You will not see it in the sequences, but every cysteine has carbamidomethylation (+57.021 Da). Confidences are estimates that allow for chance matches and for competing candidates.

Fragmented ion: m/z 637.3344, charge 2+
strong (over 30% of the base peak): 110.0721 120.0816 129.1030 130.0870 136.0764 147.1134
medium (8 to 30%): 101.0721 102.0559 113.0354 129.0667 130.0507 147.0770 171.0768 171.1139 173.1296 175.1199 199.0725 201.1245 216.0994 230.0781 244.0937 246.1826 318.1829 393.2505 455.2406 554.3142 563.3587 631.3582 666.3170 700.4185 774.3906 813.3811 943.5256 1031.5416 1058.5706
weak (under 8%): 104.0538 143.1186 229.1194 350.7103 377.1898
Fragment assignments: y1 (147.1134), y2 (246.1826), y3 (393.2505), y5 (563.3587), y6 (700.4185), y6++ (350.7103), y10 (1058.5706), b2 (216.0994), y1-H2O (129.1030), y1-NH3 (130.0870), b2-NH3 (199.0725), GL-CO internal (143.1186), GL internal (171.1139), ND internal (230.0781), GLF internal (318.1829), HGLF internal (455.2406), immonium H (110.0721), immonium F (120.0816)
Top candidate: TNDGSVHGLFVK
Confidence in the match: 99%
Modifications: none | Elemental formula: C56H88N16O18 | Precursor mass error: +6.3 ppm | Bonds covered: 6 of 11 | Protein: UspA domain-containing protein (KsCSTR_29220, Q1Q5U2) | Protein's organism: Kuenenia stuttgartiensis | Neutral mass: 1272.654 Da

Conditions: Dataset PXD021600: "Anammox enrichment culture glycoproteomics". Species listed for the study: Candidatus Kuenenia stuttgartensis and Candidatus Brocadia sapporoensis. Recorded for this sample: material: enrichment culture biomass. The protein sample was treated with trypsin for digestion. Setup: Q Exactive, HCD.